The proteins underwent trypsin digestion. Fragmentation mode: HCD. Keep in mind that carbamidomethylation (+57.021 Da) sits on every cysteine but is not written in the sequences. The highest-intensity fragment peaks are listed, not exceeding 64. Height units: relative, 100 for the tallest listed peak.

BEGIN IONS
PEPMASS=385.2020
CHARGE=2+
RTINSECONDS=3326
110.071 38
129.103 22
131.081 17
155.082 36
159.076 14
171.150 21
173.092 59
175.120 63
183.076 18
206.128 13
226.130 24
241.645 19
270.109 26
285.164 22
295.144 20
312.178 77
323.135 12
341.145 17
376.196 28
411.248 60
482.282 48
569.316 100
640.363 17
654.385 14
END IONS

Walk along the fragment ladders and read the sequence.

Precursor at m/z 385.2020 and 2+, hence neutral mass 768.389 Da.

y series, C-terminal residue first, counted from water plus a proton (19.018):
y1 175.120: +156.102 = R
y2 312.178: +137.058 = H
y3 411.248: +99.070 = V
y4 482.282: +71.034 = A
y5 569.316: +87.034 = S
Step from the last y ion to MH+: 200.08 = possibly A + E

So far the sequence reads <gap 200.08>SAVHR, with masses in place of the unread parts.

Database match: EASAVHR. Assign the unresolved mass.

The gap of 200.08 is EA, calculated 200.080.
Peptide mass: 768.388 Da (calculated).

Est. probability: 99%
Fragment annotation: 110.071 [imm. H], 131.081 [int(AS-CO)], 159.076 [int(AS)], 173.092 [a2], 175.120 [y1], 183.076 [b2-H2O], 241.645 [y4^2+], 270.109 [b3-H2O], 285.164 [y5^2+], 312.178 [y2], 341.145 [b4-H2O], 376.196 [p-H2O^2+], 411.248 [y3], 482.282 [y4], 569.316 [y5]